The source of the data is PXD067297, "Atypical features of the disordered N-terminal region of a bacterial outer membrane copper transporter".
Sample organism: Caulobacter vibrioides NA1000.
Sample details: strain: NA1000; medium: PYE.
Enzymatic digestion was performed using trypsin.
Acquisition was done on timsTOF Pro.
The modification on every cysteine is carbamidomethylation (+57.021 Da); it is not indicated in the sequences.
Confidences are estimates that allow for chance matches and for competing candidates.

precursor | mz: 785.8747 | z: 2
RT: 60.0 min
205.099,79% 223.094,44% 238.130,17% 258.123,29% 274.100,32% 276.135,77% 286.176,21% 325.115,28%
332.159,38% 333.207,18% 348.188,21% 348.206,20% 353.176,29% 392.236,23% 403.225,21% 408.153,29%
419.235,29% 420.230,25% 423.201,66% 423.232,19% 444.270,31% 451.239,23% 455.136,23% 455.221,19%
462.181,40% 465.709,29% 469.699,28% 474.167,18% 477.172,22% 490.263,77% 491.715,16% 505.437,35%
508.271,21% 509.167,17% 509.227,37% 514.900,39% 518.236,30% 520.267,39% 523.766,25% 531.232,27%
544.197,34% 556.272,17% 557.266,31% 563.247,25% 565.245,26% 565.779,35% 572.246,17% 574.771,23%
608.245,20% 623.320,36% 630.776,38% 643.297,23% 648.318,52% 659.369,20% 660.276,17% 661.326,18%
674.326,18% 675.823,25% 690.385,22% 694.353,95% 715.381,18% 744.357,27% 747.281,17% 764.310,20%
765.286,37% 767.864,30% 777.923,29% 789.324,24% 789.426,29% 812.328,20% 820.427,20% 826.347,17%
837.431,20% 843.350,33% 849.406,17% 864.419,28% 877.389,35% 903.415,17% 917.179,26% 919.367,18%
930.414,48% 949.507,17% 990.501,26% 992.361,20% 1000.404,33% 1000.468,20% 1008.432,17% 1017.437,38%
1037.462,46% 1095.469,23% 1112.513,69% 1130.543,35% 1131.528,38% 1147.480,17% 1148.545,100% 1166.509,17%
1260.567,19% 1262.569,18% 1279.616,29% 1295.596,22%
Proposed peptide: GESTSTNSIASIFAW
ID confidence: high
Lower-ranked matches: none found
Molecular formula: C69H103N17O25; Precursor error: +2.4 ppm; Matched intensity: 30%; Bond coverage: 8 of 14; Protein's organism: Caulobacter vibrioides; Stretches of unproven order: G1-S3, T4-S5, T6-S8, S11-I12
What each peak is:
y1+	205.099
y2-H2O+	258.123
b3+	274.100
y2+	276.135
y3+	423.201
b5+	462.181
y5+	623.320
y6+	694.353
b8-NH3+	747.281
b8+	764.310
y7-H2O+	789.426
b9+	877.389
b10-H2O+	930.414
y9-H2O+	990.501
b11-H2O+	1017.437
b12-H2O+	1130.543
b12-NH3+	1131.528
b12+	1148.545
y12-H2O+	1279.616
b13+	1295.596